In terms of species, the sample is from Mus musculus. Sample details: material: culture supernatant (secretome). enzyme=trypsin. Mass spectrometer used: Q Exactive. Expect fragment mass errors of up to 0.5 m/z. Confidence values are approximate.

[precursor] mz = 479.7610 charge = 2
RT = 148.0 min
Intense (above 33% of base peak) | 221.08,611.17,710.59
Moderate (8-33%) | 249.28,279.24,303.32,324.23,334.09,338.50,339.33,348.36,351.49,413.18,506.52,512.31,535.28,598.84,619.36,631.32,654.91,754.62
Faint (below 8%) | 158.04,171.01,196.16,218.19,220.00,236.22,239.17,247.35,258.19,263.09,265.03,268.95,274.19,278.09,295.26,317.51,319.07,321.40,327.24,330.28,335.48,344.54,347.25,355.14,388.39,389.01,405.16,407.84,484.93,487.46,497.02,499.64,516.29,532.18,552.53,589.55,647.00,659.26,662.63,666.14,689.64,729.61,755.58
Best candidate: TFVVIHGW - 0.90
Elemental formula: C48H67N11O10 | Calculated mass: 957.5072 Da | Backbone bonds with an ion: 4 of 7 | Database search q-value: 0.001 | Precursor neutral mass: 957.507 Da | Residues whose order the peaks leave open: T1-F2, I5-G7
Labelled peaks: a2 = 221.08; b2 = 249.28; b3-H2O = 330.28; b3 = 348.36; y4 = 512.31; y5 = 611.17; y6 = 710.59; b7 = 754.62; b7 13C = 755.58